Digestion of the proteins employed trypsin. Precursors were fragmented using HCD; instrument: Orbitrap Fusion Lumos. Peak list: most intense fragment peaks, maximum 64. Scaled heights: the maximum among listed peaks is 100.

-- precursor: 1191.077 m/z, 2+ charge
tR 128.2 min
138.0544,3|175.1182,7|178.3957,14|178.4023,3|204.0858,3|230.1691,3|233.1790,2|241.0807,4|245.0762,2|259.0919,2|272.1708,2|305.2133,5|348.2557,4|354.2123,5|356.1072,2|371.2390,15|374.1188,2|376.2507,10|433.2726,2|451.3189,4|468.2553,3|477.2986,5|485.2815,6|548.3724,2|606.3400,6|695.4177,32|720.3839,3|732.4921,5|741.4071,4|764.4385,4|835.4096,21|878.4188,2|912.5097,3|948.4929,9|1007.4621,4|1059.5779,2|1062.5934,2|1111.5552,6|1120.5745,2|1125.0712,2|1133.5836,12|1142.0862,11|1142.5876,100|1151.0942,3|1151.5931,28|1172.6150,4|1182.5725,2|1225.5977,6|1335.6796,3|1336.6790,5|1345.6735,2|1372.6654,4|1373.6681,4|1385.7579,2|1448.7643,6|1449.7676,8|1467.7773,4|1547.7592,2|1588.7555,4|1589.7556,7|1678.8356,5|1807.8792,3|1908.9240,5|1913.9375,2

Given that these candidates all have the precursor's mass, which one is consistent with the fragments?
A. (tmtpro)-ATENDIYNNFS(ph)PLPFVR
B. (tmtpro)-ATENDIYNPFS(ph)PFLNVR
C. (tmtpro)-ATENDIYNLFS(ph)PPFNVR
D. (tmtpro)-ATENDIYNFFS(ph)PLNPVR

Candidate D. In terms of matched b and y ions, the counts are 9 for A, 9 for B, 9 for C and 13 for D.

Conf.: 99%
Assigned peaks: 175.1182 = y1, 305.2133 = cleaved tag, 348.2557 = a1, 354.2123 = y3-NH3, 371.2390 = y3, 376.2507 = b1, 468.2553 = y4-NH3, 477.2986 = b2, 485.2815 = y4, 606.3400 = b3, 695.4177 = y6, 720.3839 = b4, 764.4385 = y7-H3PO4, 835.4096 = b5, 948.4929 = b6, 1111.5552 = b7, 1142.0862 = parent-H3PO4²⁺, 1172.6150 = y10-H3PO4, 1225.5977 = b8, 1335.6796 = y11-H3PO4, 1336.6790 = y11-H3PO4 M+1, 1372.6654 = b9, 1373.6681 = b9 M+1, 1448.7643 = y12-H3PO4, 1449.7676 = y12-H3PO4 M+1, 1588.7555 = b11-H3PO4